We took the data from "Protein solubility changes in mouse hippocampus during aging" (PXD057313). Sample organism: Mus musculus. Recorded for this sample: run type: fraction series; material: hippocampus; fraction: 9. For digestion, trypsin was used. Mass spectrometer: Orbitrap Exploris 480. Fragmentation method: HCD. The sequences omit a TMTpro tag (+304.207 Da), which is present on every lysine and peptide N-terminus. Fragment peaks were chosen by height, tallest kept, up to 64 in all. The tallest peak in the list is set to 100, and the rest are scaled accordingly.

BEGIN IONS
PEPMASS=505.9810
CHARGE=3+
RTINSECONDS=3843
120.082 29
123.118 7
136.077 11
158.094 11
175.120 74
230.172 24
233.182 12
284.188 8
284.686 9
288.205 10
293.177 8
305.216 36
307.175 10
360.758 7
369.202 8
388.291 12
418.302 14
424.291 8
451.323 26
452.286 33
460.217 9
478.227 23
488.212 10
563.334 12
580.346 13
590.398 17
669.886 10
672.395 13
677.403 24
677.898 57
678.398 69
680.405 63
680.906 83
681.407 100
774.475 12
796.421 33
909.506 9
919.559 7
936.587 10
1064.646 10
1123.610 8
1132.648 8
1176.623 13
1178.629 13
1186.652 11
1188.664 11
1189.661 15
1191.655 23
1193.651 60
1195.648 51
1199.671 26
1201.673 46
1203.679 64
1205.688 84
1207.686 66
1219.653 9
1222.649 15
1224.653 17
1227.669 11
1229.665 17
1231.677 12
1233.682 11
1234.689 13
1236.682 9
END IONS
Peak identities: 175.120 y1 +R, 360.758 y3++ +IK, 936.587 y5 +SE, 1064.646 y6 +Q, 452.286 b1 +F, 580.346 b2 +Q, 796.421 b4 +SE, 909.506 b5 +I, 158.094 y1-NH3, 590.398 y2-NH3, 919.559 y5-NH3, 424.291 a1, 120.082 imm F, 305.216 intact tag
Shortlist:
#1 FQSEIKR, probability 0.98
Chemical formula: C56[13C]14H116N14[15N]4O18
Calculated mass: 1514.9066 Da
Precursor mass error: +9.6 ppm
Matched intensity: 19%
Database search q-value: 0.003
Protein: WD repeat and FYVE domain-containing protein 3 (Wdfy3, Q6VNB8)
Protein positions: 3472-3478
Measured neutral mass: 1514.921 Da